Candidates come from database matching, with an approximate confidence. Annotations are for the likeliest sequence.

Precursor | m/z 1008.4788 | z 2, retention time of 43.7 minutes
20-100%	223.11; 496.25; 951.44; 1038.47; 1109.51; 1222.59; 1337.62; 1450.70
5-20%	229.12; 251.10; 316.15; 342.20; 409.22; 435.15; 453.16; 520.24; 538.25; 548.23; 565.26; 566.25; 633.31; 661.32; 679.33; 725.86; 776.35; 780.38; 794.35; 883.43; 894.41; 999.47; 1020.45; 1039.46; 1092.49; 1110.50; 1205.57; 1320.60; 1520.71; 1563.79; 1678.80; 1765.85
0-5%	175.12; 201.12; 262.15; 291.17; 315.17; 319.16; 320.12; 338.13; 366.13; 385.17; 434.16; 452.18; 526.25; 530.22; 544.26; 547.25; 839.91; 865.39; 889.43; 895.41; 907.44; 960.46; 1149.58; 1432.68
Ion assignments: 175.12 [y1+ +R]; 262.15 [y2+ +S]; 409.22 [y3+ +F]; 496.25 [y4+ +S]; 633.31 [y5+ +H]; 780.38 [y6+ +F]; 894.41 [y7+ +N]; 951.44 [y8+ +G]; 1038.47 [y9+ +S]; 1109.51 [y10+ +A]; 1222.59 [y11+ +L]; 1337.62 [y12+ +D]; 1450.70 [y13+ +L]; 725.86 [y13++]; 1563.79 [y14+ +L]; 1678.80 [y15+ +N(+0.98)]; 839.91 [y15++]; 1765.85 [y16+ +S]; 883.43 [y16++]; 251.10 [b2+ +SY]; 338.13 [b3+ +S]; 453.16 [b4+ +N(+0.98)]; 566.25 [b5+ +L]; 679.33 [b6+ +L]; 794.35 [b7+ +D]; 907.44 [b8+ +L]; 1520.71 [b14+]; 1020.45 [y9-H2O+]; 1092.49 [y10-NH3+]; 1205.57 [y11-NH3+]; 1320.60 [y12-NH3+]; 1432.68 [y13-H2O+]; 320.12 [b3-H2O+]; 435.15 [b4-H2O+]; 548.23 [b5-H2O+]; 661.32 [b6-H2O+]; 776.35 [b7-H2O+]; 889.43 [b8-H2O+]; 960.46 [b9-H2O+]; 223.11 [a2+]; 538.25 [a5+]; 999.47 [precursor-H2O++]; 201.12 [int(N(+0.98)L-CO)]; 229.12 [int(N(+0.98)L)]; 316.15 [int(SN(+0.98)L)]; 342.20 [int(N(+0.98)LL)]; 366.13 [int(YSN(+0.98))]
Candidate: SYSN(+0.98)LLDLASGNFHSFSR (0.99)
Modifications: deamidation on N4
Calculated monoisotopic mass: 2014.9385 Da
Mass error: +2.3 ppm
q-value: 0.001
Protein's organism: Arabidopsis thaliana
Observed mass: 2014.943 Da
Residues whose order the peaks leave open: S1-Y2

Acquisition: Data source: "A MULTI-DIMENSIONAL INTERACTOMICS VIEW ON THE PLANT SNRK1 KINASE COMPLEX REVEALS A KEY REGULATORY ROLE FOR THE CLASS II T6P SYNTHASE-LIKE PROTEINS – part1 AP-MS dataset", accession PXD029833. The sample originates from Arabidopsis thaliana. Digestion of the proteins employed trypsin.